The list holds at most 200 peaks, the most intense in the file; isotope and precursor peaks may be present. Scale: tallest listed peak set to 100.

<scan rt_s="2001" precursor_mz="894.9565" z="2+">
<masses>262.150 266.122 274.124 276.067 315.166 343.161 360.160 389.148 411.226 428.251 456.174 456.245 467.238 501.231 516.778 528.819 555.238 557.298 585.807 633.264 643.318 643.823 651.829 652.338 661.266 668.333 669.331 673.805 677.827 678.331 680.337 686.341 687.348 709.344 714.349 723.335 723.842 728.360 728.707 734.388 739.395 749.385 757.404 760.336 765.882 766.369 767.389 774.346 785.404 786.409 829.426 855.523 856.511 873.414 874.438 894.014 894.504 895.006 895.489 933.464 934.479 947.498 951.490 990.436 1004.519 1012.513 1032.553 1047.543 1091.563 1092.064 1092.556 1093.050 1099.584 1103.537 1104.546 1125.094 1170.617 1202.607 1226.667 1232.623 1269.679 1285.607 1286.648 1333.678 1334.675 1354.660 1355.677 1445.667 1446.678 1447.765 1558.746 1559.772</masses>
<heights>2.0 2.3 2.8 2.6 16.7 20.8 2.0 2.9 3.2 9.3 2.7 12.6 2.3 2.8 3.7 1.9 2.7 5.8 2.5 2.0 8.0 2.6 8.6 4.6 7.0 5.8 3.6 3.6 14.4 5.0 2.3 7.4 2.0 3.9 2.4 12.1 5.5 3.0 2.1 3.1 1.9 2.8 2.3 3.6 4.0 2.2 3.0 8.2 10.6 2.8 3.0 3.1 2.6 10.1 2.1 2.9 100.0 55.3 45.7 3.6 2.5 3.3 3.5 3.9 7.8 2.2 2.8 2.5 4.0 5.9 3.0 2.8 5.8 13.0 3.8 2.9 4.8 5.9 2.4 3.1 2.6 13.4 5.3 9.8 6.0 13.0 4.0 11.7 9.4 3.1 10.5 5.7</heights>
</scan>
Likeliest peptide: AGDVITEVGKEADC(cam)IVL [confident]
Theoretical neutral mass: 1787.8975 Da; Mass error: +0.5 ppm; Explained intensity: 33%; Cleavages seen: 12 of 16; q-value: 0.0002; Protein's organism: Myxococcus xanthus; Observed mass: 1787.898 Da; Order not fixed by the main ion series: A1-V4, K10-E11
Fragment matches: 315.166 a4, 343.161 b4, 428.251 a5, 456.245 b5, 557.298 b6, 585.807 b12^2+, 643.318 b13^2+, 643.823 b13^2+ isotope, 668.333 b7-H2O, 669.331 b7-H2O isotope, 686.341 b7, 687.348 b7 isotope, 723.335 b14^2+, 723.842 b14^2+ isotope, 767.389 b8-H2O, 785.404 b8, 786.409 b8 isotope, 829.426 b16^2+, 947.498 y8, 1004.519 y9, 1099.584 b11, 1170.617 b12, 1232.623 y11, 1285.607 b13, 1333.678 y12, 1334.675 y12 isotope, 1445.667 b14, 1446.678 b14 isotope, 1558.746 b15

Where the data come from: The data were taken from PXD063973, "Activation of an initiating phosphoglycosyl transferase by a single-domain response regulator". The sample under study is from Myxococcus xanthus DK 1622. The sample: strain: DK1622 background; material: cells. Proteins were proteolysed with trypsin. The instrument was Orbitrap Exploris 480, and the fragmentation method was HCD.